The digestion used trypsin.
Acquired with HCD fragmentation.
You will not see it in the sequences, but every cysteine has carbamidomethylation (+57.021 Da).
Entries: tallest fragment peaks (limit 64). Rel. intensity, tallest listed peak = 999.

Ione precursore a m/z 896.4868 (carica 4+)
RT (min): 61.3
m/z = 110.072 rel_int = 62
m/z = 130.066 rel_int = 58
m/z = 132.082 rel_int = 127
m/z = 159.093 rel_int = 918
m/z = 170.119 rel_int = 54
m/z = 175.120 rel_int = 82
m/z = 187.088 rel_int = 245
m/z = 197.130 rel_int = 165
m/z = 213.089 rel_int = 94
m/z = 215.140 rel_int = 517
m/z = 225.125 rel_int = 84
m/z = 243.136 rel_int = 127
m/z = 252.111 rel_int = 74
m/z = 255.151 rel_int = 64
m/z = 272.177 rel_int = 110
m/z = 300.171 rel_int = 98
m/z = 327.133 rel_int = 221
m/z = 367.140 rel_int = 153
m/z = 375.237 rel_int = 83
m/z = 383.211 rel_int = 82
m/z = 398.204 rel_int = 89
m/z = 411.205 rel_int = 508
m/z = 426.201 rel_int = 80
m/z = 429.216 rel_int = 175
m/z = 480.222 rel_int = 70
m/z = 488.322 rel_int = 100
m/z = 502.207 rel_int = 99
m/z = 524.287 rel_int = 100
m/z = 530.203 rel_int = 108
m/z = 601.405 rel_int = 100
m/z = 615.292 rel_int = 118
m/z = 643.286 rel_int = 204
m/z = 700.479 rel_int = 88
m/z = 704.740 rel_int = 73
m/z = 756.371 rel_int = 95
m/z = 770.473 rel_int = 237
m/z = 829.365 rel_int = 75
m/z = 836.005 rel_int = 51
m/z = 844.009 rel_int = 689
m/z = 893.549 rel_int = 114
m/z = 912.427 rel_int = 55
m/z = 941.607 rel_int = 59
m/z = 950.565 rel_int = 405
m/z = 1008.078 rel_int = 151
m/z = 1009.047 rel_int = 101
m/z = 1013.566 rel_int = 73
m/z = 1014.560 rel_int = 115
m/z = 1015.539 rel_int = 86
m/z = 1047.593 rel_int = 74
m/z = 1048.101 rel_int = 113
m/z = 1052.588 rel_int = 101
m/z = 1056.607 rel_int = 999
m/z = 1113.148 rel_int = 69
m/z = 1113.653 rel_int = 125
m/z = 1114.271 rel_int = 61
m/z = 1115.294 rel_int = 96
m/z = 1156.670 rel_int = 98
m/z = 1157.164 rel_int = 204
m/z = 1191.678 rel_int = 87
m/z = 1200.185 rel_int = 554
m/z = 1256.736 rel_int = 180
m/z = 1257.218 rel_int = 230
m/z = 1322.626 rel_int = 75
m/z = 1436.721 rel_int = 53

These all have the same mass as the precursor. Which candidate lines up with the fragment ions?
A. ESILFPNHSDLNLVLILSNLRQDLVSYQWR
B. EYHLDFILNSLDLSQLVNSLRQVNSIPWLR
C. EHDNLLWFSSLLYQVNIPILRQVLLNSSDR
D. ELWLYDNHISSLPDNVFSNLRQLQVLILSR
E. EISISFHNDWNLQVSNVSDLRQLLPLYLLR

Chosen: D (ELWLYDNHISSLPDNVFSNLRQLQVLILSR).

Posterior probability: 0.99
Assigned peaks: 1056.607 is y18++; 159.093 is immonium W; 844.009 is y14++; 1200.185 is y21++; 215.140 is a2; 411.205 is b3-H2O; 950.565 is y16++; 770.473 is y13++; 327.133 is internal-PDN; 1157.164 is y20++ iso1; 1256.736 is y22++; 429.216 is b3; 367.140 is internal-DNH; 1008.078 is y17++; 243.136 is b2; 1113.653 is y19++ iso1; 1014.560 is y26+++; 893.549 is y15++; 1048.101 is y18-NH3++; 272.177 is internal-LW-CO; 530.203 is internal-YDNH; 601.405 is y5; 488.322 is y4; 524.287 is b4-H2O; 300.171 is internal-LW; 1156.670 is y20++; 213.089 is internal-PD; 700.479 is y6; 1191.678 is y21-NH3++; 225.125 is b2-H2O; 375.237 is y3; 175.120 is y1; 426.201 is internal-PDNV; 1047.593 is y18-H2O++; 252.111 is internal-NH; 704.740 is y18+++; 480.222 is internal-DNHI; 1113.148 is y19++; 110.072 is immonium H; 1114.271 is y28+++